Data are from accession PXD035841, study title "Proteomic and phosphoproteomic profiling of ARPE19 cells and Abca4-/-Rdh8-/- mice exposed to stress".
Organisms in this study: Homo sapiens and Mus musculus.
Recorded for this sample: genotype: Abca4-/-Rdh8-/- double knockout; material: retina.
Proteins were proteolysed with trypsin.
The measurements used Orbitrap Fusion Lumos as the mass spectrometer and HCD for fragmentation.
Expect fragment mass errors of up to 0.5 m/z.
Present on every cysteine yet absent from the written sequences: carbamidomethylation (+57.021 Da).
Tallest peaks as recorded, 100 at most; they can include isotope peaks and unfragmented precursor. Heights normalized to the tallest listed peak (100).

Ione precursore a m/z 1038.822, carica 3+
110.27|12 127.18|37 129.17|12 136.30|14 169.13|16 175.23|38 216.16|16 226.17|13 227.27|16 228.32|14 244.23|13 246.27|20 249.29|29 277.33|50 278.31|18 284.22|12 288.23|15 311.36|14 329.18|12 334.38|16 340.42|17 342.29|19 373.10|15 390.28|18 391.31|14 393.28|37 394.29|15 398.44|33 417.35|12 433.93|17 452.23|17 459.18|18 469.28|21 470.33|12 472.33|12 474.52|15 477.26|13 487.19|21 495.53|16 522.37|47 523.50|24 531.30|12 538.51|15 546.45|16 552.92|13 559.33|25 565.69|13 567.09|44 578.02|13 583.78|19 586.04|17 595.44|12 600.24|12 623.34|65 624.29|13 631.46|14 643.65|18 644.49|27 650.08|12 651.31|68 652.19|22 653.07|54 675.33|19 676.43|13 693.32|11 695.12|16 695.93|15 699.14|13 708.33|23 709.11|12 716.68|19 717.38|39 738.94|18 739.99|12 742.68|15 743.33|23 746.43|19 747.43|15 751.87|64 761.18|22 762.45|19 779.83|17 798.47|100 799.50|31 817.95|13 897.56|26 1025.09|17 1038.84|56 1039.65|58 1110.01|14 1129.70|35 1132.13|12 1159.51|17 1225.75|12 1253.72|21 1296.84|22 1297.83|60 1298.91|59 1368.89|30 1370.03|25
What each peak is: 110.27: imm H, 175.23: y1, 246.27: y2, 393.28: y3, 522.37: y4, 531.30: b9 2+, 567.09: b10 2+, 595.44: a5, 623.34: b5, 624.29: b5 iso1, 651.31: y5, 652.19: y5 iso1, 798.47: y6, 799.50: y6 iso1, 897.56: y7, 1253.72: y10, 1368.89: y11, 1370.03: y11 iso1
Sequence: LM(+15.99)HPQPEDPAK(+43.01)ESVQDENLVFEEFAR - strong
Modified residues: oxidation on M2 and carbamylation on K11
Formula: C135H204N36O47S
Calculated monoisotopic mass: 3113.4400 Da
Intensity explained: 27%
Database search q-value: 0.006
Precursor neutral mass: 3113.444 Da
Order not shown by the fragments: L1-Q5, P6-P9, K11-Q15, E17-L19